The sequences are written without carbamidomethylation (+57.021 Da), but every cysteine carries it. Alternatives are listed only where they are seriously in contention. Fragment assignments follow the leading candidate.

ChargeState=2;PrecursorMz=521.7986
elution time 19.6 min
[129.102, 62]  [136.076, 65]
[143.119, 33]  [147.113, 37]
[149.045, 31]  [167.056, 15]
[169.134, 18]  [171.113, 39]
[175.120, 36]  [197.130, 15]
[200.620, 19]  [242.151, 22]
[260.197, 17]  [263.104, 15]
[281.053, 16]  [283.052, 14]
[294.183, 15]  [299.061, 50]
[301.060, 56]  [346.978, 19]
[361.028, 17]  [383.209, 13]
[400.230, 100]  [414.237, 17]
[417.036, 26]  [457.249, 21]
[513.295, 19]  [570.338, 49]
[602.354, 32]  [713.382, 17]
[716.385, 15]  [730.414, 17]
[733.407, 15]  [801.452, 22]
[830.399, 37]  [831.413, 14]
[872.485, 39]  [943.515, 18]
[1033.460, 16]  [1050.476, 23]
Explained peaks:
y1	147.113
y6	602.354
y7	730.414
y8	801.452
y9	872.485
y10	943.515
b2	171.113
b3	242.151
y1-H2O	129.102
y7-NH3	713.382
a2	143.119
ID: VAAAQGVELGK
Certainty: 0.99
Explained intensity: 30%
Bond coverage: 6 of 10
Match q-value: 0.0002
Measured neutral mass: 1041.583 Da

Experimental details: Proteolytic enzyme: trypsin. Spectra were recorded on LTQ Orbitrap Elite using HCD fragmentation.